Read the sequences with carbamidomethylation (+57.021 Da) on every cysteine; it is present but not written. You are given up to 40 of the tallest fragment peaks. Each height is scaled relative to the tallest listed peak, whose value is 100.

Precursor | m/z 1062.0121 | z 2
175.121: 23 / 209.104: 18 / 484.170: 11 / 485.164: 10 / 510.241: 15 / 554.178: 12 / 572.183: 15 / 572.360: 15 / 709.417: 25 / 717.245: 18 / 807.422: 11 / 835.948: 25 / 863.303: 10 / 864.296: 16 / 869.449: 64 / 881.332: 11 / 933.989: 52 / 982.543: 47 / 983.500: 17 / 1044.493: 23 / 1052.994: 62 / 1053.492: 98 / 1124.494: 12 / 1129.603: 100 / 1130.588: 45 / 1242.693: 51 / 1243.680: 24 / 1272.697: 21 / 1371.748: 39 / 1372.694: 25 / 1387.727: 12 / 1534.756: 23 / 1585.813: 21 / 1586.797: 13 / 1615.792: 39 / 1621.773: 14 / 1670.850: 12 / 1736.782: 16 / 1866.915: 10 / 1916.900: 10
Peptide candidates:
* QEEDSYEIFICHANVIR - 0.99
Monoisotopic mass: 2121.9790 Da
Precursor error: +14.5 ppm
Explained intensity: 57%
Backbone bonds with an ion: 8 of 16
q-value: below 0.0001
Order taken from the database: Q1-Y6, A13-I16
Peaks accounted for: y1+ +R at 175.121, y5+ at 572.360, y6+ +H at 709.417, y7+ +C at 869.449, y8+ +I at 982.543, y9+ +F at 1129.603, y10+ +I at 1242.693, y11+ +E at 1371.748, b7+ at 881.332, b4-H2O+ at 484.170, b4-NH3+ at 485.164, b5-NH3+ at 572.183, b7-H2O+ at 863.303, b7-NH3+ at 864.296, p-H2O++ at 1052.994, p-NH3++ at 1053.492, int(HA) at 209.104

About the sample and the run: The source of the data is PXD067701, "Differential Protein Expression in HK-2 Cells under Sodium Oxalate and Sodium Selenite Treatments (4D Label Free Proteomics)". The biological material was derived from Homo sapiens. Sample details: strain: HK-2; material: cells; treatment: sodium oxalate. The sample was digested using trypsin. The fragmentation method was HCD, and the measurements were made on Q Exactive.